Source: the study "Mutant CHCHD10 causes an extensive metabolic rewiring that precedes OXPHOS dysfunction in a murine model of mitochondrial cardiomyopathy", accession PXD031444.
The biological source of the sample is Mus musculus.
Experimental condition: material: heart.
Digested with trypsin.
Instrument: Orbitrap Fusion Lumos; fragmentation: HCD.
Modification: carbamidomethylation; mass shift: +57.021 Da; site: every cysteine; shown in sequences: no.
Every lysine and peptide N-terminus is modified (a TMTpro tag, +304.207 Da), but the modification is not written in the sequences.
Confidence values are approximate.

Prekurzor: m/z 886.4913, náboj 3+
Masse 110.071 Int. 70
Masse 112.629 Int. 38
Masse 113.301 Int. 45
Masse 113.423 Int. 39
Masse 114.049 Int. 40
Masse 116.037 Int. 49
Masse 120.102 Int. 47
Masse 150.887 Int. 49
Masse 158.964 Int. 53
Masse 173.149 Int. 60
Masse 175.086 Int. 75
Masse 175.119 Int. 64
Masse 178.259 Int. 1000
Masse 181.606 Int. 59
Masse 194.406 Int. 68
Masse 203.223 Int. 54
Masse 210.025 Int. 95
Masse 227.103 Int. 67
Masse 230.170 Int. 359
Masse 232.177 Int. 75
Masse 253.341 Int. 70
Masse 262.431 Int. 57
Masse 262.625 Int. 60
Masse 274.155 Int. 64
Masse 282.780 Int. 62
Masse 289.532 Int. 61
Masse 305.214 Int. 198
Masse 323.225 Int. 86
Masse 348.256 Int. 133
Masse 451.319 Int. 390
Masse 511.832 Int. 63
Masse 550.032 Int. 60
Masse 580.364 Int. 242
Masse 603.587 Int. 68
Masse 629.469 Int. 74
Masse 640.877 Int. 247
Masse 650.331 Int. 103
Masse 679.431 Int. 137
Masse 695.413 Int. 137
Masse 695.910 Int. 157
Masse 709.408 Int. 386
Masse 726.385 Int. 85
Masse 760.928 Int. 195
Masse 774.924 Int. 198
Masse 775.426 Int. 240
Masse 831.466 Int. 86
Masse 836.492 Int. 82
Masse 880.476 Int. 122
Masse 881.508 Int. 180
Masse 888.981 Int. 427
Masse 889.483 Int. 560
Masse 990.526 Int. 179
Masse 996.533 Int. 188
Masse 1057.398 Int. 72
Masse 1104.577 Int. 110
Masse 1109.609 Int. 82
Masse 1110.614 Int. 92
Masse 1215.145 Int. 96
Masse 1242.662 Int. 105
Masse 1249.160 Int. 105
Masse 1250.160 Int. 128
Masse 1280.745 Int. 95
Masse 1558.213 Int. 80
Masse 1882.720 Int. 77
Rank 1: RKEEEHMIDW[Oxidation]VEK
Estimated confidence: 0.75
Neutral mass: 2656.452 Da
Fragment ions:
- y1, 451.319
- y2, 580.364
- y3, 679.431
- y4, 881.508
- y5, 996.533
- y6, 1109.609
- b3 2+, 511.832
- b5, 1280.745
- b5 2+, 640.877
- b6 2+, 709.408
- b7 2+, 774.924
- b8 2+, 831.466
- b9 2+, 888.981
- prec-H2O 3+, 880.476
- imm(H), 110.071
- whole tag, 305.214
- b7 2+ 13C, 775.426
- b9 2+ 13C, 889.483
- y6 13C, 1110.614